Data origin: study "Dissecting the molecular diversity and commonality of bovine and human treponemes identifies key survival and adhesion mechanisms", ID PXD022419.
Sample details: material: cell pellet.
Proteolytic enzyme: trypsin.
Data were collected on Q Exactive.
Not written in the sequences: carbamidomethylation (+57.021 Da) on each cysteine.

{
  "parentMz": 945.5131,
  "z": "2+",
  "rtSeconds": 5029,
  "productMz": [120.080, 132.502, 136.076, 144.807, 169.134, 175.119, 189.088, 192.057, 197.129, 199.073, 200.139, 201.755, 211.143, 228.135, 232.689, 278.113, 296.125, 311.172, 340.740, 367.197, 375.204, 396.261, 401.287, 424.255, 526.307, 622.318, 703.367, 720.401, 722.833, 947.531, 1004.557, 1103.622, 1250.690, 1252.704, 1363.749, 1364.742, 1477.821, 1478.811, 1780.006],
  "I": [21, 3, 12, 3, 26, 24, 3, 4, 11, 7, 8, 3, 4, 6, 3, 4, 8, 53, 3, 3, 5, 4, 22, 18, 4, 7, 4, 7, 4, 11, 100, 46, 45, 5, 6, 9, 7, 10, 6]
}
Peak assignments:
m/z 175.119: y1 +R
m/z 401.287: y3 +II
m/z 720.401: y6 +GFD
m/z 947.531: y9 +GGI
m/z 1004.557: y10 +G
m/z 1103.622: y11 +V
m/z 1250.690: y12 +F
m/z 1477.821: y14 +NL
m/z 199.073: b2-H2O
m/z 296.125: b3-H2O
m/z 622.318: b6-H2O
m/z 189.088: a2
m/z 169.134: internal-PV-CO
m/z 197.129: internal-PV
m/z 200.139: internal-NL-CO
m/z 228.135: internal-NL
m/z 311.172: internal-PVN
m/z 375.204: internal-NLF
m/z 424.255: internal-PVNL
m/z 120.080: imm F
Putative IDs:
* ESPVNLFVGGGIGFDIIR - 0.99
Modified residues: none; Elemental formula: C87H136N22O25; Precursor mass error: +3.7 ppm; Share of listed intensity explained: 82%; Source protein: Outer membrane protein beta-barrel domain-containing protein (HMPREF9195_01888, A0AA87NTM2); Protein positions: 129-146; Measured neutral mass: 1889.012 Da